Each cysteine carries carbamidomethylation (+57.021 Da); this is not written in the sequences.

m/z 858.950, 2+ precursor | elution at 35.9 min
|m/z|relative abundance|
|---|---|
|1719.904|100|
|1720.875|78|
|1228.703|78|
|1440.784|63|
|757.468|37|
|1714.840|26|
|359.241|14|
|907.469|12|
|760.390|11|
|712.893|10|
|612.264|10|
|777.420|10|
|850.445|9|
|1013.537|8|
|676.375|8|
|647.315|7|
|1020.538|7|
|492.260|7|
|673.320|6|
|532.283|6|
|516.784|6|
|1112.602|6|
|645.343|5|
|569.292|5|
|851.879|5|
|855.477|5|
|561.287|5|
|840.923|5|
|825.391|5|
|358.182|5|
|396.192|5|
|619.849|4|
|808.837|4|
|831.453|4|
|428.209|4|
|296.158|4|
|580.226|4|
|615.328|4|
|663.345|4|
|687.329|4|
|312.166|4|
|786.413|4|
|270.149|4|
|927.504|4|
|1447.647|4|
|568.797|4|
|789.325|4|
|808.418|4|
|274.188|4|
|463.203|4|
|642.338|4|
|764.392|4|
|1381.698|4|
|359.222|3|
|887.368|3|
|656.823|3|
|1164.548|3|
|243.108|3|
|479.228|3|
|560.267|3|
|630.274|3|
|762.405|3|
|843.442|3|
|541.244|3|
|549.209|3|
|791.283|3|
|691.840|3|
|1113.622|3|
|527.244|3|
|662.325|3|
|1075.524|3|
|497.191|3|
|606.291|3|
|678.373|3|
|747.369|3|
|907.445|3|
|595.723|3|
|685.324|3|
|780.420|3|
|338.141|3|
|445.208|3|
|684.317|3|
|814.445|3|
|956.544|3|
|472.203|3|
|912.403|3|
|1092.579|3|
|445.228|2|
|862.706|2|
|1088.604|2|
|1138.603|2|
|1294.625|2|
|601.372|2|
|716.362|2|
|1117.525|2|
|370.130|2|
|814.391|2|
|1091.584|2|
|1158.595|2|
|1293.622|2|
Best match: FEPDVVSADRIEALR - 90%
Elemental formula: C75H121N21O25 | Share of listed intensity explained: 29% | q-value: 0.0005 | Source protein: Glycosyltransferase (CCNA_01104, A0A0H3C8N1) | Residues the ladder does not order: F1-E2, P3-D4, V5-D9, I11-E12, A13-R15
Identified fragments: 359.241 [y3 +ALR], 601.372 [y5 +IE], 757.468 [y6 +R], 1228.703 [y11], 1440.784 [y13 +PD], 855.477 [y7-NH3], 1013.537 [y9-NH3], 1112.602 [y10-NH3], 850.445 [prec-NH3 2+], 569.292 [internal-PDVVSA]

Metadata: Sample species: Caulobacter vibrioides NA1000. Protease: trypsin. Data acquired on timsTOF Pro.